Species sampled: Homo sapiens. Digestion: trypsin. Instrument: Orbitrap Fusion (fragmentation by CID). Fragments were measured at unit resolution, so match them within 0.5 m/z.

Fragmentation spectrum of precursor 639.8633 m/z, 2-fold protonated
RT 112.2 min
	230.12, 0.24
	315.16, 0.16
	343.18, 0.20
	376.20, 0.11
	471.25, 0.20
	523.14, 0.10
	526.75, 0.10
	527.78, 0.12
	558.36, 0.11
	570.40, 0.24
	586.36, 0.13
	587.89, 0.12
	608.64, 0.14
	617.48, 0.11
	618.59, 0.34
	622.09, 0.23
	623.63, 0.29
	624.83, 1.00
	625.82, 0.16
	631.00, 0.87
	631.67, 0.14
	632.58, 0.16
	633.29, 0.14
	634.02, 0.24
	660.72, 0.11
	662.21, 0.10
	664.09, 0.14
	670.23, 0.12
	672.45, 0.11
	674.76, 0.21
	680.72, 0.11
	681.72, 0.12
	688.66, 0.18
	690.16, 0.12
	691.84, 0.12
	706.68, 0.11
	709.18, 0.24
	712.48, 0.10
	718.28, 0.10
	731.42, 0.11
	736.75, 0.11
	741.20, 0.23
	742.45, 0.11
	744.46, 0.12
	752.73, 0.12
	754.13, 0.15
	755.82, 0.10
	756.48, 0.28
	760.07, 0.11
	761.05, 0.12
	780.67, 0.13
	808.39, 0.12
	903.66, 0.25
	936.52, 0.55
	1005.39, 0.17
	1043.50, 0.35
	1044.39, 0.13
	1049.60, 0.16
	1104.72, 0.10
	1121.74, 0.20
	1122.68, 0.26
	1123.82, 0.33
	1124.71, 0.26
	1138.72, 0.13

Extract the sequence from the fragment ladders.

The precursor at m/z 639.8633 with charge 2+ has a neutral mass of 1277.712 Da.

y series | from C-terminus | start H2O + H+ (19.018):
y ion 376.20: +357.18 = possibly K(+229.16)
y ion 523.14: +146.94 = F
y ion 709.18: +186.04 = W
y ion 808.39: +99.21 = V
y ion 936.52: +128.13 = Q
Remainder from the last y ion to MH+: 342.20 = L/I with the terminal +229.16

b series | from N-terminus | start H+ (1.007):
b1 343.18: +342.17 = L/I with the terminal +229.16
b2 471.25: +128.07 = Q
b3 570.40: +99.15 = V
b4 756.48: +186.08 = W
b5 903.66: +147.18 = F
b7 1104.72: +201.06 = maybe N + S; order not shown
Gap between the last b ion and the whole peptide (MH+, less water): 155.99 = R

These singly charged ions give only part of the sequence: (tmt)-LQVWF(201.06 Da)R. I and L are not distinguished.

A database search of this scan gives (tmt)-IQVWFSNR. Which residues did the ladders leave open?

SN weighs 201.075, for the gap of 201.06.
Its calculated mass is 1277.708 Da, and the precursor gives 1277.712.

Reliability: 99%
Peak identities:
315.16 → a1
343.18 → b1
376.20 → y3
471.25 → b2
523.14 → y4
570.40 → b3
631.00 → precursor-H2O(2+)
709.18 → y5
756.48 → b4
808.39 → y6
903.66 → b5
936.52 → y7
1104.72 → b7